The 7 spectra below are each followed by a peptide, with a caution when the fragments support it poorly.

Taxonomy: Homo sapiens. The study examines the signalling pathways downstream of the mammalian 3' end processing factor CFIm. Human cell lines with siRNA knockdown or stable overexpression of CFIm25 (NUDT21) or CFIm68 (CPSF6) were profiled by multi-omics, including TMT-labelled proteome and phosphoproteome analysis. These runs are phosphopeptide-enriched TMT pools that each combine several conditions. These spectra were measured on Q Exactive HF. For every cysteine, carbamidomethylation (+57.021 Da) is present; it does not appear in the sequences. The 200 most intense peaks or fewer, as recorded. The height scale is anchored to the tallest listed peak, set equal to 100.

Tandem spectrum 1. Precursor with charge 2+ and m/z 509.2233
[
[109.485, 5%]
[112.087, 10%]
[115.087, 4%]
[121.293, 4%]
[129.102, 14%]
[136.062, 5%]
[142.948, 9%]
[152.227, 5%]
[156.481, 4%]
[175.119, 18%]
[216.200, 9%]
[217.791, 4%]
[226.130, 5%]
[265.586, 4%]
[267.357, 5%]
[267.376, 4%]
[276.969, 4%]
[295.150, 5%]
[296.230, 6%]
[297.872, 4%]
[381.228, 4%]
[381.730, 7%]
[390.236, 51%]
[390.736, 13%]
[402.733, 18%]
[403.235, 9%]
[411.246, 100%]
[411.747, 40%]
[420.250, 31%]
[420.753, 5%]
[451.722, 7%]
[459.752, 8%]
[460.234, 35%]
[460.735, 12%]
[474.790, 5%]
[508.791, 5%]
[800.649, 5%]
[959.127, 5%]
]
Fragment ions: no assignments
Rank 1: unassigned

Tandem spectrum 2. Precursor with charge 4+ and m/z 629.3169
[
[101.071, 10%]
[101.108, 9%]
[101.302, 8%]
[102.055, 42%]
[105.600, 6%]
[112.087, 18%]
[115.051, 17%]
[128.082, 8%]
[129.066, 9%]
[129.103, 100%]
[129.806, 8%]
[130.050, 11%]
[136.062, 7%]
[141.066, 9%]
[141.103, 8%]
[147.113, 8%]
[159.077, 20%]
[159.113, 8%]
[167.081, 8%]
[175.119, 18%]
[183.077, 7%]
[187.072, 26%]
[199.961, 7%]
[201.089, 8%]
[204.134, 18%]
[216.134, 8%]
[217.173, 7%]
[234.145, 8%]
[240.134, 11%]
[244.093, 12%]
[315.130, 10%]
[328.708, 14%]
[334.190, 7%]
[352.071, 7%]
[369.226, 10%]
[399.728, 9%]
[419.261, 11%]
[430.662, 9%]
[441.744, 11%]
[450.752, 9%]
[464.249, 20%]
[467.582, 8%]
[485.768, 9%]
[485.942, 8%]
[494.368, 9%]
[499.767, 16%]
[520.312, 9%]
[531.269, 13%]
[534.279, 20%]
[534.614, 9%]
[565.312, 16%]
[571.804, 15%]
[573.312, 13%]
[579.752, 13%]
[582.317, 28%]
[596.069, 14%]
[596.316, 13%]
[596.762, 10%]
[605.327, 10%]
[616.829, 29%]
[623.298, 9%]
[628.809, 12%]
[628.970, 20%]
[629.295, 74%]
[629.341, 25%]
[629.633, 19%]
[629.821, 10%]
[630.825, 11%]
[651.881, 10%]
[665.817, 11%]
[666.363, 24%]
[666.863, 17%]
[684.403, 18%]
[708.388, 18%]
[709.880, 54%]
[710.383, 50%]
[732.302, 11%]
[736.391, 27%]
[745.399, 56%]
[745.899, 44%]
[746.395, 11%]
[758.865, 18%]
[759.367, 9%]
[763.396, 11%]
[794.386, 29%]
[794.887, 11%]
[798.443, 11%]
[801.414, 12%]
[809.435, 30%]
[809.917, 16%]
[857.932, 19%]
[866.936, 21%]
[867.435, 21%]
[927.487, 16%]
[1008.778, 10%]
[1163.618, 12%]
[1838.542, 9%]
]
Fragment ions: no assignments
Rank 1: unassigned

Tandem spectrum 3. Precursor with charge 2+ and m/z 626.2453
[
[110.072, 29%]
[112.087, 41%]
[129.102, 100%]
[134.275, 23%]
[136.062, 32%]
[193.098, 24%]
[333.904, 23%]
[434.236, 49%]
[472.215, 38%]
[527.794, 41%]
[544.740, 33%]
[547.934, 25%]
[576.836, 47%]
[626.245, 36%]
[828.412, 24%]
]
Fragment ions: no assignments
Rank 1: unknown

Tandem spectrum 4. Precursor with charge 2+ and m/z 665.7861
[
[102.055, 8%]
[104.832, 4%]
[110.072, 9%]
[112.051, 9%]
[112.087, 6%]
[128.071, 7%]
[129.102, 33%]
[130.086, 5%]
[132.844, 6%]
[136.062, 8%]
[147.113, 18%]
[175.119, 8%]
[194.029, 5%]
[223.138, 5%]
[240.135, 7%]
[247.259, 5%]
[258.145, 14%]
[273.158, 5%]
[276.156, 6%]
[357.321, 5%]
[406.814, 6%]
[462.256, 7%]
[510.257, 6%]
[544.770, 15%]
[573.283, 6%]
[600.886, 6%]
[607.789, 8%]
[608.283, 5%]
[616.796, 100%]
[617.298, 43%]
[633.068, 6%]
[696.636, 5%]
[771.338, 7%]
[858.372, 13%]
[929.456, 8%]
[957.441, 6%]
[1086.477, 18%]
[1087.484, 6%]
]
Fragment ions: 147.11 is y1 +K, 276.16 is y2 +E, 462.26 is y4 +SV, 510.26 is y9^2, 129.10 is y1-H2O, 130.09 is y1-NH3, 258.15 is y2-H2O, 544.77 is y10-H3PO4^2, 573.28 is y11-H3PO4^2, 771.34 is b8-H3PO4, 858.37 is b9-H3PO4, 957.44 is b10-H3PO4, 1086.48 is b11-H3PO4, 616.80 is precursor-H3PO4^2, 102.06 is imm(E), 112.09 is imm(R-NH3), 617.30 is precursor-H3PO4^2+i, 1087.48 is b11-H3PO4+i
Rank 1: SGS[Phospho]QGRTDSVEK - 85%; alternatively SGSQGRT[Phospho]DSVEK - 10%
The doubt is over which residue is modified.
Chemical formula: C48H84N17O25P

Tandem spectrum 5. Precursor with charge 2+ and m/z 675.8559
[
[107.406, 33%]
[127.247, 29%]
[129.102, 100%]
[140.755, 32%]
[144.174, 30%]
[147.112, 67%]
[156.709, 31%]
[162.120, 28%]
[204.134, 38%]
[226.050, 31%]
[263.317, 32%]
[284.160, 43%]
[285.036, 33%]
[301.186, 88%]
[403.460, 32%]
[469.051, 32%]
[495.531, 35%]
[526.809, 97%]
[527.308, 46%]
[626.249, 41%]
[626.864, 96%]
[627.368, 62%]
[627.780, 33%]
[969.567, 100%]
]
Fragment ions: no assignments
Rank 1: unknown

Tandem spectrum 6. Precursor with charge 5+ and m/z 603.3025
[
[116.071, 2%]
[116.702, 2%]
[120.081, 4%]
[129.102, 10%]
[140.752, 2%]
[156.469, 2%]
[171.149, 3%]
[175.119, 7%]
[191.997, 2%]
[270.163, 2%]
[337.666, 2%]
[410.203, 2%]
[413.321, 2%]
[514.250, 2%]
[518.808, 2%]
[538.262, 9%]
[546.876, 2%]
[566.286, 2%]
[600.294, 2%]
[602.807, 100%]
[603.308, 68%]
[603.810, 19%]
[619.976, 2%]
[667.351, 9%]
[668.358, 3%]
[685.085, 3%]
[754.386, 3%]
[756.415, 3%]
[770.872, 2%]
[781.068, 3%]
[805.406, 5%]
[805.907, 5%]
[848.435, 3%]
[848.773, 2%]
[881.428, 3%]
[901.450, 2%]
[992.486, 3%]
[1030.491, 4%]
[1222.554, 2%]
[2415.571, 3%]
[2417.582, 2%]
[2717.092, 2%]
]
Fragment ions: no assignments
Rank 1: no peptide assigned

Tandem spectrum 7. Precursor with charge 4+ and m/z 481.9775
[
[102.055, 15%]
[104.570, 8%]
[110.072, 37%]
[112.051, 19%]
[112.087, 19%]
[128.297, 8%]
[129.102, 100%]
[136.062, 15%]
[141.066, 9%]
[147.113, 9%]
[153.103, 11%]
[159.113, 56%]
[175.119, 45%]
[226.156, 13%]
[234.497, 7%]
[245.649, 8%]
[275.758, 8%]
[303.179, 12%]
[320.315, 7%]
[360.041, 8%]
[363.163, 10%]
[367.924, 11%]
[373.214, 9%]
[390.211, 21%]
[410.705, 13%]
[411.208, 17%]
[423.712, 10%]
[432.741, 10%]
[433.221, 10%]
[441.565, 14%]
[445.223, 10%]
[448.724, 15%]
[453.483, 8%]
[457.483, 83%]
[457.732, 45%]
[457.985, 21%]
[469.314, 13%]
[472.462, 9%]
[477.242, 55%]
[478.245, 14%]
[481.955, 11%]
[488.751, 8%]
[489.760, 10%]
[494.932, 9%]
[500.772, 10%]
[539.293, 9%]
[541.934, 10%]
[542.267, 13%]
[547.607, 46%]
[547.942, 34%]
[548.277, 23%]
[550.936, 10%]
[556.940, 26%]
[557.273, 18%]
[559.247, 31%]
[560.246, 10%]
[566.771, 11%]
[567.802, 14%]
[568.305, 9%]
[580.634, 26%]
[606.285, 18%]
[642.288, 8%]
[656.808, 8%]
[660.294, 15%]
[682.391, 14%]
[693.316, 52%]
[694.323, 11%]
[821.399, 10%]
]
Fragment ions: no assignments
Rank 1: no confident match